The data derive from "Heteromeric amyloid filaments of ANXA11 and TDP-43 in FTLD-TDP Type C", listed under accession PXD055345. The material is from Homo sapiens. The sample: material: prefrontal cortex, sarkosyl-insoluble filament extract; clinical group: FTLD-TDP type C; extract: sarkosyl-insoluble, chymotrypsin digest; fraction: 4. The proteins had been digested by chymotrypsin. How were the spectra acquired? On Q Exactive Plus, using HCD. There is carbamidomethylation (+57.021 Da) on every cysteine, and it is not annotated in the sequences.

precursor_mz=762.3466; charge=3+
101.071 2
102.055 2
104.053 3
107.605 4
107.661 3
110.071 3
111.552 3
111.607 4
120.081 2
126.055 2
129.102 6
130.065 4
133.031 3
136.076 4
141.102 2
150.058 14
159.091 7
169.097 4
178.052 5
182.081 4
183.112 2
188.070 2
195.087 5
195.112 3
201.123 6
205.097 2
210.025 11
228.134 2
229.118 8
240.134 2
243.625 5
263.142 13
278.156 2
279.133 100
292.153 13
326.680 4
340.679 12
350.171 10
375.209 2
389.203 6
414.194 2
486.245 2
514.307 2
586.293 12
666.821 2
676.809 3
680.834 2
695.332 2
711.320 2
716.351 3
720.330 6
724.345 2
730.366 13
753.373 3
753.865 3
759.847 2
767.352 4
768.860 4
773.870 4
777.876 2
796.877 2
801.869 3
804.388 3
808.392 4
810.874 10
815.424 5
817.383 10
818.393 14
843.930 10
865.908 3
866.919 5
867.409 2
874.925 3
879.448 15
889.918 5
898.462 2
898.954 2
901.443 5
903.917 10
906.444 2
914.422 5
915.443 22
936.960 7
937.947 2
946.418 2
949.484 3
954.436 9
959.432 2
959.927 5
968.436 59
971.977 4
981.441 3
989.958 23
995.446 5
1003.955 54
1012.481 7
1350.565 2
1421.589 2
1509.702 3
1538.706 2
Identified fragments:
imm. Q 101.071
imm. E 102.055
imm. F 120.081
imm. Y 136.076
int AP-CO 141.102
imm. W 159.091
int AP 169.097
y1 182.081
int SL-H2O 183.112
int SL 201.123
int FG 205.097
int LD 229.118
y2 279.133
y3 350.171
b5 586.293
b12++ 666.821
b13++ 695.332
b16-H2O++ 801.869
b16++ 810.874
b17++ 903.917
b18-H2O++ 959.432
b18-NH3++ 959.927
b18++ 968.436
b19-NH3++ 995.446
b19++ 1003.955
ID: RNSLDSFGGRNQGGSSWEAPY
ID confidence: 0.90
Calculated mass: 2284.0257 Da
Share of listed intensity explained: 46%
Protein: DBIRD complex subunit ZNF326 (ZNF326, Q5BKZ1)
Position in protein: 116-136
Taxon: Homo sapiens
Neutral mass: 2284.018 Da
Order not shown by the fragments: R1-D5, S6-Q12, G14-S16